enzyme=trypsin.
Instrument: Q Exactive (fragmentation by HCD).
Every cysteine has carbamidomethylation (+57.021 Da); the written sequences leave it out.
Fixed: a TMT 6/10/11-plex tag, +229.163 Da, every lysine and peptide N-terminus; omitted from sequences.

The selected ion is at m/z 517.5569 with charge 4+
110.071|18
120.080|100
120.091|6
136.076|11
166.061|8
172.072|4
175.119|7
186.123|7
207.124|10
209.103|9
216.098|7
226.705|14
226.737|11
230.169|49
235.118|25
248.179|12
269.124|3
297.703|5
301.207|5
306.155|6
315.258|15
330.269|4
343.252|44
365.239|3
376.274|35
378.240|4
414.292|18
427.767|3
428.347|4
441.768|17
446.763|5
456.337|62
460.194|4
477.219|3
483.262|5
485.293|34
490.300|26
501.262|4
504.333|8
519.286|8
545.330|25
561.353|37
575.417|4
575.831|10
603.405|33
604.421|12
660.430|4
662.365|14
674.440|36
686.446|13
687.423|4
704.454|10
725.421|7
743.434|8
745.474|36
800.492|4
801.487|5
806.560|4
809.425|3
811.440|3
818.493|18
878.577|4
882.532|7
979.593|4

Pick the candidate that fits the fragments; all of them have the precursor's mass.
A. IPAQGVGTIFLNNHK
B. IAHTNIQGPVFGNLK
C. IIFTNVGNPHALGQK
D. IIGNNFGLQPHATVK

The answer is C. Matched b and y ions by option: 3 for A, 5 for B, 15 for C and 3 for D.

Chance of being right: 0.99
Explained peaks: {"110.071": "immonium H", "120.080": "immonium F", "172.072": "int. GN", "207.124": "int. PH-CO", "209.103": "int. HA", "216.098": "int. TN", "230.169": "tag ion", "235.118": "int. PH", "269.124": "int. GNP", "306.155": "int. PHA", "315.258": "a1", "343.252": "b1", "376.274": "y1", "428.347": "a2", "441.768": "y6++", "456.337": "b2", "490.300": "y7++", "504.333": "y2", "561.353": "y3", "575.417": "a3", "575.831": "y9++", "603.405": "b3", "674.440": "y4", "686.446": "b4-H2O", "704.454": "b4", "745.474": "y5", "800.492": "b5-H2O", "818.493": "b5", "882.532": "y6", "979.593": "y7"}